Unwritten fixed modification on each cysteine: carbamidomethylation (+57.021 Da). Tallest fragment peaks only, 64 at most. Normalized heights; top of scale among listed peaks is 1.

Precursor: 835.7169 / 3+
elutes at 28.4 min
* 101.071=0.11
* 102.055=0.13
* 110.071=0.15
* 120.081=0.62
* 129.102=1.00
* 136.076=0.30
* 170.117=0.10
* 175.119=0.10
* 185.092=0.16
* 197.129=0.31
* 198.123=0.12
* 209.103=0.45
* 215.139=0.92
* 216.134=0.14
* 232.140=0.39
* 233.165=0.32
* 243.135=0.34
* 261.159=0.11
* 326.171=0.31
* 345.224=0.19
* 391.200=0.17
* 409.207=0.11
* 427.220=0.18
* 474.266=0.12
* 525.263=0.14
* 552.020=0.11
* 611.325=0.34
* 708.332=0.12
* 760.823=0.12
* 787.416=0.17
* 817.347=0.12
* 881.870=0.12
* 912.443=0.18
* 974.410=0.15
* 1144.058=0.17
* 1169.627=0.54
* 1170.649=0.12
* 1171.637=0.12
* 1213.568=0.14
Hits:
- EITTLANNQCM[Oxidation]ATESVDHELGR (prob. 0.99)
Explained intensity: 43% | Bonds covered: 11 of 21 | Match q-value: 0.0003 | From protein: Histone-lysine N-methyltransferase EHMT1 (EHMT1, Q9H9B1) | Residues: 531-552
Peak labels: 175.119 [y1] | 232.140 [y2] | 345.224 [y3] | 474.266 [y4] | 611.325 [y5] | 912.443 [y8] | 1213.568 [y11] | 760.823 [y13(2+)] | 881.870 [y15(2+)] | 974.410 [y17(2+)] | 243.135 [b2] | 708.332 [y6-H2O] | 326.171 [b3-H2O] | 427.220 [b4-H2O] | 102.055 [a1] | 215.139 [a2] | 101.071 [imm. Q] | 110.071 [imm. H]

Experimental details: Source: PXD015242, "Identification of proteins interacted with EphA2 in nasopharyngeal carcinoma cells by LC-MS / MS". The sample was taken from Homo sapiens. Conditions of this sample: strain: 5-8F nasopharyngeal carcinoma cell line; material: cell lysate; health: nasopharyngeal carcinoma; extract: anti-EphA2 co-immunoprecipitate, SDS-PAGE in-gel tryptic digest. Digestion protease: trypsin. MS instrument: Q Exactive | fragmentation: HCD.